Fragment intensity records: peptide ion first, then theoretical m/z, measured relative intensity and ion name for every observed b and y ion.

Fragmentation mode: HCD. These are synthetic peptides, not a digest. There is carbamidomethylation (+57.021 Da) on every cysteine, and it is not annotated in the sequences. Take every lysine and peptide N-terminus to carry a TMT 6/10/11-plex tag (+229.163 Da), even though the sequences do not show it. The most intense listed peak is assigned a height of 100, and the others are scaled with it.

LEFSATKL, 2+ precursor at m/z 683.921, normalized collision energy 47
132.102: 1 "y1+"; 343.254: 67 "b1+"; 472.297: 100 "b2+"; 489.360: 23 "y2+"; 590.407: 18 "y3+"; 619.365: 35 "b3+"; 661.445: 14 "y4+"; 706.397: 38 "b4+"; 748.477: 12 "y5+"; 777.434: 17 "b5+"
878.482: 7 "b6+"; 895.545: 10 "y6+"; 1024.588: 6 "y7+"

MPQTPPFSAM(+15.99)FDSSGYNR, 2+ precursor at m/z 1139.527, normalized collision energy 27
175.119: 7 "y1+"; 289.162: 2 "y2+"; 361.211: 100 "b1+"; 458.263: 3 "b2+"; 509.247: 4 "y4+"; 586.322: 14 "b3+"; 683.311: 46 "y6+"; 687.370: 60 "b4+"; 747.820: 2 "y13++"; 796.346: 26 "y14++"
798.338: 4 "y7+"; 846.870: 3 "y15++"; 945.406: 3 "y8+"; 959.425: 34 "y17++"; 1028.544: 3 "b7+"; 1092.442: 2 "y9+"; 1115.576: 3 "b8+"; 1163.479: 2 "y10+"; 1494.632: 2 "y13+"; 1591.685: 12 "y14+"
1595.744: 5 "b12+"; 1692.732: 2 "y15+"; 1917.844: 5 "y17+"

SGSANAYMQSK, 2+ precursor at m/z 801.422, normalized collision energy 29
317.202: 31 "b1+"; 374.224: 42 "b2+"; 376.276: 73 "y1+"; 461.256: 46 "b3+"; 463.308: 100 "y2+"; 532.293: 61 "b4+"; 591.366: 75 "y3+"; 646.336: 86 "b5+"; 717.373: 84 "b6+"; 722.407: 81 "y4+"
880.436: 76 "b7+"; 885.470: 72 "y5+"; 956.507: 36 "y6+"; 1011.477: 80 "b8+"; 1070.550: 44 "y7+"; 1139.535: 40 "b9+"; 1226.567: 48 "b10+"; 1285.641: 44 "y10+"

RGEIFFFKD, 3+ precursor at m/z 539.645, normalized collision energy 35
134.045: 5 "y1+"; 193.639: 4 "b1++"; 222.150: 3 "b2++"; 286.671: 80 "b3++"; 319.689: 3 "y3++"; 343.213: 22 "b4++"; 393.223: 2 "y4++"; 416.748: 74 "b5++"; 490.282: 68 "b6++"; 491.303: 87 "y2+"
563.816: 29 "b7++"; 572.335: 16 "b3+"; 638.371: 100 "y3+"; 685.419: 15 "b4+"; 742.445: 2 "b8++"; 785.440: 53 "y4+"; 832.488: 27 "b5+"; 932.508: 16 "y5+"; 979.556: 14 "b6+"; 1045.592: 4 "y6+"
1126.625: 5 "b7+"

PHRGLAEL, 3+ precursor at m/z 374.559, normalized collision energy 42
132.102: 100 "y1+"; 232.645: 18 "b2++"; 310.695: 63 "b3++"; 339.206: 94 "b4++"; 395.748: 72 "b5++"; 431.266: 13 "b6++"; 464.282: 31 "b2+"; 677.404: 16 "b4+"

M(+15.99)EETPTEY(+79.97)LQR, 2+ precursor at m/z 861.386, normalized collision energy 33
175.119: 100 "y1+"; 303.178: 19 "y2+"; 377.206: 31 "b1+"; 416.262: 14 "y3+"; 506.248: 21 "b2+"; 635.291: 35 "b3+"; 659.291: 40 "y4+"; 736.339: 45 "b4+"; 788.334: 6 "y5+"; 889.382: 7 "y6+"
934.439: 8 "b6+"; 986.434: 70 "y7+"; 1063.482: 13 "b7+"; 1087.482: 31 "y8+"; 1216.525: 8 "y9+"; 1306.511: 6 "b8+"; 1345.567: 12 "y10+"; 1547.654: 8 "b10+"